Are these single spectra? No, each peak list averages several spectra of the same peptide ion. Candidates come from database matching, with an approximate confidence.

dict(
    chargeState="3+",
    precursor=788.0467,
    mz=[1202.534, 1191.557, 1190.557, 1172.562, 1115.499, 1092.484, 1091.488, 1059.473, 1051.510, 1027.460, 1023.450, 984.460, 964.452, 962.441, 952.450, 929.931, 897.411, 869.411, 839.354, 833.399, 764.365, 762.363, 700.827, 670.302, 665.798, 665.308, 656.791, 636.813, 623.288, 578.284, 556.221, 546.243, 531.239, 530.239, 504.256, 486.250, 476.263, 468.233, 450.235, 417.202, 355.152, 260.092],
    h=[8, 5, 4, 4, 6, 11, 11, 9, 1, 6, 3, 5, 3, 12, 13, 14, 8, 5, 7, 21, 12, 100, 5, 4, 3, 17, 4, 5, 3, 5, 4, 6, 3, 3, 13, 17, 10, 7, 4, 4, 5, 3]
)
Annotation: y5 (578.284), y6 +S (665.308), y7 +P (762.363), y8 +A (833.399), y8++ (417.202), y9 +E (962.441), y10 +E (1091.488), y10++ (546.243), y11 +V (1190.557), y17++ (929.931), b5 (504.256), b10 (1059.473), b11 +I (1172.562), b5-H2O (486.250), a5 (476.263), internal PVDDE (556.221), y10 isotope (1092.484), y11 isotope (1191.557)
Best candidate: TSTTLPVDDEIVEEAPSSQSTR
Chance of being right: 0.90
Lower-ranked matches: none in contention
PTMs: none; Molecular formula: C97H160N26O42; Theoretical neutral mass: 2361.1183 Da; Intensity explained: 68%; Cleavages seen: 9 of 21

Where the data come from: The sample material stems from Zea mays. Fragmentation was done with CID.